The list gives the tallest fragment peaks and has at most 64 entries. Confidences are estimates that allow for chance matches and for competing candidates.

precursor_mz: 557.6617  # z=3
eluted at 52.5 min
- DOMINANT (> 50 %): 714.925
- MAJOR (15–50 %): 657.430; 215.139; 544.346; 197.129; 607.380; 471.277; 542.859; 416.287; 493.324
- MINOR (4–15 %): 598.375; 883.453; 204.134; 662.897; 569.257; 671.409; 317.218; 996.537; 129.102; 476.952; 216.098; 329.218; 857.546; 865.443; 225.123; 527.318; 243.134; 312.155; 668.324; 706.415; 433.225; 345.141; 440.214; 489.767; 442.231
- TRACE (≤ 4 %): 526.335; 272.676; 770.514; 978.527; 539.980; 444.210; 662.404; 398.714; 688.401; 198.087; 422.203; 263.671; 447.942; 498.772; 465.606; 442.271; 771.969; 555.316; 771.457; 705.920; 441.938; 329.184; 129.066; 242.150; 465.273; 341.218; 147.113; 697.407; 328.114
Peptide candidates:
* EISQEVKSLIQVLGK [99%]
Modifications: none
Molecular formula: C74H131N19O24
Calculated mass: 1669.9614 Da
Measured neutral mass: 1669.963 Da
Peak identities: y1-H2O = 129.102 | y1 = 147.113 | SQ-H2O internal = 198.087 | y2 = 204.134 | a2 = 215.139 | SQ internal = 216.098 | b2-H2O = 225.123 | IQ internal = 242.150 | b2 = 243.134 | y5 2+ = 272.676 | b3-H2O = 312.155 | y3 = 317.218 | ISQ internal = 329.184 | y6 2+ = 329.218 | IQV internal = 341.218 | SQE internal = 345.141 | b7-H2O 2+ = 398.714 | y4 = 416.287 | b4-H2O = 440.214 | b8-H2O 2+ = 442.231 | SQEV internal = 444.210 | y12 3+ = 447.942 | y13 3+ = 476.952 | y9 2+ = 493.324 | b9-H2O 2+ = 498.772 | y5-NH3 = 527.318 | y10 2+ = 542.859 | y5 = 544.346 | b10-H2O 2+ = 555.316 | b5-H2O = 569.257 | y11-H2O 2+ = 598.375 | y11 2+ = 607.380 | y6 = 657.430 | y12-H2O 2+ = 662.404 | y12-NH3 2+ = 662.897 | b6-H2O = 668.324 | y12 2+ = 671.409 | y13-H2O 2+ = 705.920 | y13-NH3 2+ = 706.415 | y13 2+ = 714.925 | y7 = 770.514 | y8 = 857.546 | b8-H2O = 883.453 | b9-H2O = 996.537

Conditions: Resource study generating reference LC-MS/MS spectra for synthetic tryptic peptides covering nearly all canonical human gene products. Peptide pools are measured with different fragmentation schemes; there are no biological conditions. Recorded for this sample: run type: standard. Fragmentation was done with HCD. Source: synthetic peptides.